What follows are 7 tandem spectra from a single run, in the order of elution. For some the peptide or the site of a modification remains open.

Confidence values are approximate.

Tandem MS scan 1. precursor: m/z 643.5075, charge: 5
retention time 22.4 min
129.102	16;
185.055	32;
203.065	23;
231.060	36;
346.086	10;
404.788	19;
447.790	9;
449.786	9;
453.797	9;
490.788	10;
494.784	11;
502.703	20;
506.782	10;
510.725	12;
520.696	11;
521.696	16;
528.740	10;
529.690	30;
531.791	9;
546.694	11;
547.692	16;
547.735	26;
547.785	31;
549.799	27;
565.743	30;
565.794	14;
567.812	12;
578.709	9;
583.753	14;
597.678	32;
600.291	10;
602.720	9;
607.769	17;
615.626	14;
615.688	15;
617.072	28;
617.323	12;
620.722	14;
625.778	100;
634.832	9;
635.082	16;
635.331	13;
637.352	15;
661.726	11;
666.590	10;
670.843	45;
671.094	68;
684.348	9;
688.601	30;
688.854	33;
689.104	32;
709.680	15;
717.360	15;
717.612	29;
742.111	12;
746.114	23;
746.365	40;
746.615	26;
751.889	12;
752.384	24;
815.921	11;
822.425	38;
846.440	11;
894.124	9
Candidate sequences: unknown

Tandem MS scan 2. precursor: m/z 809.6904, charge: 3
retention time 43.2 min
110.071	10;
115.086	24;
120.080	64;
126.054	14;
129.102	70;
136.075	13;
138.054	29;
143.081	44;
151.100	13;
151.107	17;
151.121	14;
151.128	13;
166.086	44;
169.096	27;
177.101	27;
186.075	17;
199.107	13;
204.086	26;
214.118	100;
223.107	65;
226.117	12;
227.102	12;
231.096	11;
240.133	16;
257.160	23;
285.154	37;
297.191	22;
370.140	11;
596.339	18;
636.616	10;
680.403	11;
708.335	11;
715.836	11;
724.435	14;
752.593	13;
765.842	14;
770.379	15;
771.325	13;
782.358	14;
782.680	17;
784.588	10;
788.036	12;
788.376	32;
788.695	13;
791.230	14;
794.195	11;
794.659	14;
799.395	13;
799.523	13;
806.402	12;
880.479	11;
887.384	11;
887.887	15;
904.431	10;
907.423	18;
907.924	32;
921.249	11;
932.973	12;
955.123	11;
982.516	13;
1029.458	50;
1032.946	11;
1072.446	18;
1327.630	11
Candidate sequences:
1. AAAAPAKVEAKEESEESDEDM[Oxidation]GF	0.90
Modifications: oxidation on M21
Bonds covered: 10 of 22
Interpreted peaks:
ion	m/z
a2	115.086
immonium F	120.080
b2	143.081
y1	166.086
b3	214.118
y2	223.107
internal AAP	240.133
a4	257.160
b4	285.154
internal PAK	297.191
y3	370.140
internal PAKVEA	596.339
b8	680.403
b16++	806.402
b10	880.479
b18++	907.423
b18++ isotope	907.924
b20++	1029.458

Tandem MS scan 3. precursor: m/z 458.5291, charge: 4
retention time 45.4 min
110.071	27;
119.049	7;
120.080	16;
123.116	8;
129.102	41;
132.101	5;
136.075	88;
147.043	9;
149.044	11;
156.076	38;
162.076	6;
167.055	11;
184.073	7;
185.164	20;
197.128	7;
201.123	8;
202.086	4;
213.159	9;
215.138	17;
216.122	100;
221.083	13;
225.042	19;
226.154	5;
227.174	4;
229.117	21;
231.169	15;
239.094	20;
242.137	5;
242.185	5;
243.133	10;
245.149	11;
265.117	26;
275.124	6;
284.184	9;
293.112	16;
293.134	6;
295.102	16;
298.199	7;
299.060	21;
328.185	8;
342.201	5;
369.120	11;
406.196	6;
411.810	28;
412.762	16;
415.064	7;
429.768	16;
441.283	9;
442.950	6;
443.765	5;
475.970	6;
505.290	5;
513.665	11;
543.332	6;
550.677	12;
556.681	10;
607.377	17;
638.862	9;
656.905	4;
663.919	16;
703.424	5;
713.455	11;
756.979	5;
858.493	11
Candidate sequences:
1. YEIVIKVKPKQLVHH	0.98
Modifications: none
Bonds covered: 9 of 14
From protein: Inter-alpha-trypsin inhibitor heavy chain H1 (ITIH1, P19827)
Protein positions: 175-189
Interpreted peaks:
ion	m/z
immonium H	110.071
immonium Y	136.075
y1	156.076
a2	265.117
y2-H2O	275.124
b2	293.112
y2	293.134
internal EIV	342.201
b3	406.196
b11+++	442.950
y12+++	475.970
y4	505.290
b13+++	513.665
y9++	543.332
y14+++	556.681
y10++	607.377
b11++	663.919
internal PKQLVH	703.424
y12++	713.455
y7	858.493

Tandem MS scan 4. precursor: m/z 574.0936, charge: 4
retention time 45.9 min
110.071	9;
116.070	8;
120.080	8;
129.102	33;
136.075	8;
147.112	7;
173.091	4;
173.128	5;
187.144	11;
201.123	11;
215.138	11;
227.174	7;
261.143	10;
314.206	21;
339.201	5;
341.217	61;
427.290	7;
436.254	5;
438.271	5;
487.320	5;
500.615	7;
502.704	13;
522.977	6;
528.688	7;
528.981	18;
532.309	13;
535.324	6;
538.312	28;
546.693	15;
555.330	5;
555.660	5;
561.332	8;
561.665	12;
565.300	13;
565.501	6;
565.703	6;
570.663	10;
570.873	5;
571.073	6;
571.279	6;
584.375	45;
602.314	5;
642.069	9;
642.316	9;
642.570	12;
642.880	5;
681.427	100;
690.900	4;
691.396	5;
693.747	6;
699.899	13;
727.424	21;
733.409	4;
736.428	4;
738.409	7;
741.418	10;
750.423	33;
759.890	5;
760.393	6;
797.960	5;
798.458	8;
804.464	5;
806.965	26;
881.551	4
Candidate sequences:
1. ITDKEKAEKLKQSLPPGLAVK	0.90
Modifications: none
Bonds covered: 9 of 20
From protein: Large ribosomal subunit protein eL38 (RPL38, P63173)
Protein positions: 47-67
Interpreted peaks:
ion	m/z
y1-H2O	129.102
y1	147.112
internal SL-CO	173.128
a2	187.144
internal SL	201.123
b2	215.138
internal PGLA	339.201
y7++	341.217
internal PPGLA	436.254
internal PGLAV	438.271
y5	487.320
b13+++	500.615
internal PPGLAV	535.324
b14+++	538.312
b15+++	570.663
y6	584.375
b11++	642.880
y7	681.427
y19+++	693.747
y20+++	727.424
b13-H2O++	741.418
b13++	750.423
b14-H2O++	797.960
b14-NH3++	798.458
b14++	806.965
y9	881.551

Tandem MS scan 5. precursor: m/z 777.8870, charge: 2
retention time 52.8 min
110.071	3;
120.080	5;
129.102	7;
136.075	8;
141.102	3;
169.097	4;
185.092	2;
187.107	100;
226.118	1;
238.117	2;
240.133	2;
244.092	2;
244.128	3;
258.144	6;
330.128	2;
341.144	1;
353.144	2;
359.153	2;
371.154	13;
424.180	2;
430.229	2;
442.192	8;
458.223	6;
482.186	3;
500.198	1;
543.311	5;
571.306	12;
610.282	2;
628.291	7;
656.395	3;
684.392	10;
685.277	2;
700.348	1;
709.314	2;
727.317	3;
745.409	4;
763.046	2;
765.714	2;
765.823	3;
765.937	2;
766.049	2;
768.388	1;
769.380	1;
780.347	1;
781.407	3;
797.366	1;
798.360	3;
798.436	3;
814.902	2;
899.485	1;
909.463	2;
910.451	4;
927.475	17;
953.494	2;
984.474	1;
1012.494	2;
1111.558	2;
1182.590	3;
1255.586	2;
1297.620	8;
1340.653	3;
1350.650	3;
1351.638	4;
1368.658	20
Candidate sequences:
1. KDDVILNEPSADAPA	0.99
Modifications: none
Bonds covered: 11 of 14
From protein: Integral membrane protein 2B (ITM2B, Q9Y287)
Protein positions: 95-109
Interpreted peaks:
ion	m/z
y2-H2O	169.097
internal PS	185.092
y2	187.107
b2-H2O	226.118
y3-H2O	240.133
internal NE	244.092
b2	244.128
y3	258.144
internal DDV	330.128
b3-H2O	341.144
b3	359.153
internal PSAD	371.154
a4	430.229
internal PSADA	442.192
b4	458.223
a5	543.311
b5	571.306
y7-H2O	610.282
y7	628.291
a6	656.395
b6	684.392
b7-NH3	781.407
b7	798.436
a8	899.485
b8-H2O	909.463
b8-NH3	910.451
b8	927.475
b10	1111.558
b11	1182.590
b12	1297.620
b13-H2O	1350.650
b13-NH3	1351.638
b13	1368.658

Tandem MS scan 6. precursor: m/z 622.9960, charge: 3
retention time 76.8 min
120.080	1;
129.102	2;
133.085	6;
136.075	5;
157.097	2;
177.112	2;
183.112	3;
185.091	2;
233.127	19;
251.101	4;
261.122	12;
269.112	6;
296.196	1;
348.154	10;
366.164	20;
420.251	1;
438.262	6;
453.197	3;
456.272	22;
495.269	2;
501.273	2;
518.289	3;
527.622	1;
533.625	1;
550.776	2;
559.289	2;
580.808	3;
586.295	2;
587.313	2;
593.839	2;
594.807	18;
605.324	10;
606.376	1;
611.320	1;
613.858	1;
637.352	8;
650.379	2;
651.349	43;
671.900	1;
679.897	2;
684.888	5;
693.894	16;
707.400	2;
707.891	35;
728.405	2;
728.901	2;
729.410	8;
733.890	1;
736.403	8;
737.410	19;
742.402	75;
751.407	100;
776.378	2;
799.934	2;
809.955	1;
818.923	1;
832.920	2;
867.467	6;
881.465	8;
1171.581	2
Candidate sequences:
1. DSGPRRYTIAALLSPYS	0.90
Modifications: none
Bonds covered: 7 of 16
From protein: Transthyretin (TTR, P02766)
Protein positions: 119-135
Interpreted peaks:
ion	m/z
immonium Y	136.075
internal SP-CO	157.097
internal SP	185.091
internal PY-CO	233.127
y2-H2O	251.101
internal PY	261.122
y2	269.112
y3-H2O	348.154
y3	366.164
y4	453.197
b10-NH3++	550.776
b10++	559.289
b11-NH3++	586.295
b11++	594.807
b12++	651.349
b13++	707.891
b14-H2O++	742.402
b14++	751.407
b15++	799.934
y16-H2O++	867.467
b16++	881.465
b11-NH3	1171.581

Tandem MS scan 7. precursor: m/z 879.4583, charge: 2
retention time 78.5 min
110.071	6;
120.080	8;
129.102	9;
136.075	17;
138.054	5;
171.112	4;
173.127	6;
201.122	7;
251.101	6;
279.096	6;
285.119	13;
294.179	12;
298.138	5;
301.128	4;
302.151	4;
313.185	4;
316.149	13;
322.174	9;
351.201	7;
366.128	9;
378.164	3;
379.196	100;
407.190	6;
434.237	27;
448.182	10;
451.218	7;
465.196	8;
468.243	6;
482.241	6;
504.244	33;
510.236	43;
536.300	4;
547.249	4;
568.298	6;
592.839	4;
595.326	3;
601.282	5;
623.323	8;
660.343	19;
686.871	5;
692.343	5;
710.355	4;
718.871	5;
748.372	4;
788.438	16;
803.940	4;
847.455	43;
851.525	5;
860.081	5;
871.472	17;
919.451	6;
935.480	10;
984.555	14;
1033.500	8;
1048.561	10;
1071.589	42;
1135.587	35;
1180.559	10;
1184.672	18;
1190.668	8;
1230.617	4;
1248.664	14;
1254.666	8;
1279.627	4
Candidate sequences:
1. [Gln->pyro-Glu]-QPLGMISLM[Oxidation]KRPPGFS	0.99
Modifications: cyclisation to pyroglutamate on the N-terminus and oxidation on M9
Bonds covered: 10 of 15
From protein: Kininogen-1 (KNG1, P01042)
Protein positions: 371-386
Interpreted peaks:
ion	m/z
immonium F	120.080
internal LG	171.112
a3	294.179
internal LGM	302.151
b3	322.174
a4	351.201
b4	379.196
y4	407.190
y8++	468.243
a5	482.241
y5	504.244
b5	510.236
y10-CH4SO++	536.300
y10++	568.298
a6	595.326
b6	623.323
y6	660.343
y13-CH4SO++	686.871
b7-H2O	692.343
b7	710.355
y13++	718.871
y7	788.438
precursor-CH4SO++	847.455
y8-CH4SO	871.472
y8	935.480
y9-CH4SO	984.555
y9	1048.561
y10-CH4SO	1071.589
y10	1135.587
y11-CH4SO	1184.672
b11-CH4SO	1190.668
y11	1248.664
b11	1254.666
Probably co-isolated: ISDYVFNTASLVYHE (2+, m/z 879.42): b2 201.122, y2 285.119, b3 316.149, y3 448.182, y4 547.249, y8 919.451, y10 1180.559, y11 1279.627

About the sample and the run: The material is from Homo sapiens. Sample conditions: material: tumor tissue; clinical group: clear cell renal cell carcinoma; extract: HLA class II peptides (Tü39 and L243 immunoprecipitation). Which protease was used? None; the peptides were measured undigested. Instrument: LTQ Orbitrap; fragmentation: HCD.